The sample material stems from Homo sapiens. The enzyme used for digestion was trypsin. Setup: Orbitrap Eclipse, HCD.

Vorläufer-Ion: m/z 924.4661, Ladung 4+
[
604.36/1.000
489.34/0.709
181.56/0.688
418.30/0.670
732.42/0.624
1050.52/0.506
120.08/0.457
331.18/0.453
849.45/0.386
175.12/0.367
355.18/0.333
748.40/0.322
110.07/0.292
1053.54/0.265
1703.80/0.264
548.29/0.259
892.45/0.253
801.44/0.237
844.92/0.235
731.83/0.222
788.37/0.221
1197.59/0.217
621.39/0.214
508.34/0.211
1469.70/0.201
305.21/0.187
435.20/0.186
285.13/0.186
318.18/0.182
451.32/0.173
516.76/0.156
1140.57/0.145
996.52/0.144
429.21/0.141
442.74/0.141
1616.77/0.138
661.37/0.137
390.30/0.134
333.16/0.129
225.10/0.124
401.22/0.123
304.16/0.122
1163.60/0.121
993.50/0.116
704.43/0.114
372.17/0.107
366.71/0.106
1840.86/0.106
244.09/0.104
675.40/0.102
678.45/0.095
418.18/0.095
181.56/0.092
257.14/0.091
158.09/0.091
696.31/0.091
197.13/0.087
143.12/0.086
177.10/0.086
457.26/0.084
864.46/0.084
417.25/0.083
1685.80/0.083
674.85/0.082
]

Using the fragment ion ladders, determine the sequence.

Precursor m/z 924.4661, charge 4+, neutral mass 3693.835 Da.

Series: y; read from: C-terminus; start: water plus a proton (19.018):
y1 175.12: +156.10 = R
y2 304.16: +129.04 = E
y3 435.20: +131.04 = M
y4 548.29: +113.09 = L/I
y5 661.37: +113.08 = L/I
y6 748.40: +87.03 = S
y7 849.45: +101.05 = T
y8 996.52: +147.07 = F
y9 1053.54: +57.02 = G
y10 1140.57: +87.03 = S
y11 1197.59: +57.02 = G
y(n) 1469.70: +272.11 = an open gap
y(n) 1616.77: +147.07 = F
y(n) 1703.80: +87.03 = S
y(n) 1840.86: +137.06 = H
Subtracting the last y ion from MH+: 1853.98 = an open gap

b series, reading in from the N-terminus, initial value a proton (1.007):
b1 418.30: +417.29 = L/I with the terminal +304.21
b2 489.34: +71.04 = A
b3 604.36: +115.02 = D
b4 732.42: +128.06 = Q
b5 892.45: +160.03 = C(+57.02)
b6 993.50: +101.05 = T
b7 1050.52: +57.02 = G
b8 1163.60: +113.08 = L/I

The complement of y 1840.86 lies 691.39 from b 1163.60: an open gap

These steps get as far as (tmtpro)-LADQC(cam)TGL[691.39]HSF[272.11]GSGFTSLLMER, leaving the gaps open. I and L are not distinguished.

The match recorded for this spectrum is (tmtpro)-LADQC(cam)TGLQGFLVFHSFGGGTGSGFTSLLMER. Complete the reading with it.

691.39 = QGFLVF (calculated 691.369)
272.11 = GGGT (calculated 272.112)
Its calculated mass is 3693.824 Da, and the precursor gives 3693.835.

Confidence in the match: 99%
Explained peaks:
- 604.36: b(3)
- 489.34: b(2)
- 418.30: b(1)
- 732.42: b(4)
- 1050.52: b(7)
- 120.08: Imm-F
- 849.45: y(7)
- 175.12: y(1)
- 748.40: y(6)
- 110.07: Imm-H
- 1053.54: y(9)
- 1703.80: y(17)
- 548.29: y(4)
- 892.45: b(5)
- 1197.59: y(11)
- 1469.70: y(15)
- 305.21: cleaved tag
- 435.20: y(3)
- 285.13: int(FH)
- 318.18: int(GFL)
- 1140.57: y(10)
- 996.52: y(8)
- 1616.77: y(16)
- 661.37: y(5)
- 390.30: a(1)
- 333.16: int(QGF)
- 225.10: int(HS)
- 304.16: y(2)
- 1163.60: b(8)
- 993.50: b(6)
- 704.43: a(4)
- 372.17: int(FHS)
- 1840.86: y(18)
- 244.09: int(DQ)
- 418.18: y(3)-NH3
- 257.14: int(FH-CO)
- 158.09: y(1)-NH3
- 864.46: a(5)
- 417.25: int(GFLV)
- 1685.80: y(17)-H2O